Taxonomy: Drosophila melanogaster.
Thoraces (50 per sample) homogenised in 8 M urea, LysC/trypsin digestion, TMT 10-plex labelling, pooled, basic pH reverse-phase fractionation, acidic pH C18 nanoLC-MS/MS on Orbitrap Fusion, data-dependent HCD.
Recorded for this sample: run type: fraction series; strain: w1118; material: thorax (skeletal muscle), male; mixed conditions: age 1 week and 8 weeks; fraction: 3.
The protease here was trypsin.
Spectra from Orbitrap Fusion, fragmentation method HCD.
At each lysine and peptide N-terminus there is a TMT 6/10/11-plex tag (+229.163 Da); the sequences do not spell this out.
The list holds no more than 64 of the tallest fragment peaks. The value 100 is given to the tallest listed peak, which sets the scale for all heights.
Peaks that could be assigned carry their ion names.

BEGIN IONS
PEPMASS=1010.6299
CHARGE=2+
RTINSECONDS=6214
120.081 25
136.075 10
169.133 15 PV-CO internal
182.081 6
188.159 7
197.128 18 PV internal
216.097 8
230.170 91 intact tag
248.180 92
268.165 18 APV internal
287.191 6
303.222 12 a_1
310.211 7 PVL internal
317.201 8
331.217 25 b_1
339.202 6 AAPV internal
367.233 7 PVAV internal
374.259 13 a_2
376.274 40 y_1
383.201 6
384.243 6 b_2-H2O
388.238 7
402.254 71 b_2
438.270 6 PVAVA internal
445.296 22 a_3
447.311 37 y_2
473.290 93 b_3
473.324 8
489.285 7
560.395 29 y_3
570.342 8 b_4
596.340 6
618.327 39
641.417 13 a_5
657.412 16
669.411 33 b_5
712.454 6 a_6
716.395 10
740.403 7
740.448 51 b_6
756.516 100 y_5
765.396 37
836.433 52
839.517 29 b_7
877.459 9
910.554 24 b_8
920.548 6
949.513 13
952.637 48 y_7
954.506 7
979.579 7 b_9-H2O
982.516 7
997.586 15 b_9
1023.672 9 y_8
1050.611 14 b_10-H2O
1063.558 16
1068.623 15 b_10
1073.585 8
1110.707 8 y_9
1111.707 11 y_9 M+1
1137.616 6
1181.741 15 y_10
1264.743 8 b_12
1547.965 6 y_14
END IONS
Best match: TAAPVAVASAPVPVLAK [high, 99%]
Mods: only the fixed ones
Chemical formula: C88[13C]8H164N20[15N]2O24
Calculated mass: 2019.2498 Da
Precursor error: -2.2 ppm
Share of listed intensity explained: 69%
Bond coverage: 14 of 16
Precursor neutral mass: 2019.245 Da